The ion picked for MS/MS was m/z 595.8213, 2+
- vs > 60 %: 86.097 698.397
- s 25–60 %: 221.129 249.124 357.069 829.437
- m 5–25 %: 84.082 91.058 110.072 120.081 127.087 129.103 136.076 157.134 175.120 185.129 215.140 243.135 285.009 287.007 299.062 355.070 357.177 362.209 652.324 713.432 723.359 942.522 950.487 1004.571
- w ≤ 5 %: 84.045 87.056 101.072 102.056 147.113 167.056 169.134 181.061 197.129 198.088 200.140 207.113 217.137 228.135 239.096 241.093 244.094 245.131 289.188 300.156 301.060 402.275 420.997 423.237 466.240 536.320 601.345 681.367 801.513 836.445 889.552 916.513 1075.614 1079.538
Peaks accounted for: 698.397 y6; 86.097 immonium L/I; 249.124 b2; 221.129 a2; 829.437 y7; 942.522 y8; 362.209 b3; 175.120 y1; 120.081 immonium F; 681.367 y6-NH3; 217.137 internal IM-CO; 101.072 immonium Q; 601.345 y5; 84.045 immonium Q-NH3; 245.131 internal IM
Sequence: TFIMPGQQLR, 99%
Chemical formula: C53H87N15O14S
Share of listed intensity explained: 54%
Cleavages seen: 5 of 9
Organism: Enterobacter cloacae
Observed mass: 1189.628 Da

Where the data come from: The analysed material came from Enterobacter cloacae. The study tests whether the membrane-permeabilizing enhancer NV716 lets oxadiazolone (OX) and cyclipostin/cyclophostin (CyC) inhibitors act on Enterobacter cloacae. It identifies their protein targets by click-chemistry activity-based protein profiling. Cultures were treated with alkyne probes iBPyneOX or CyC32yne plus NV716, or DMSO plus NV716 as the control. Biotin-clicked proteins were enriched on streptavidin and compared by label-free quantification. Sample details: strain: ATCC 23355; material: cell lysate; extract: streptavidin enrichment of click-labelled proteins. The protease used was trypsin. MS used: Q Exactive Plus. Multiply charged fragments may be listed at their singly charged m/z, since the data were charge-deconvoluted.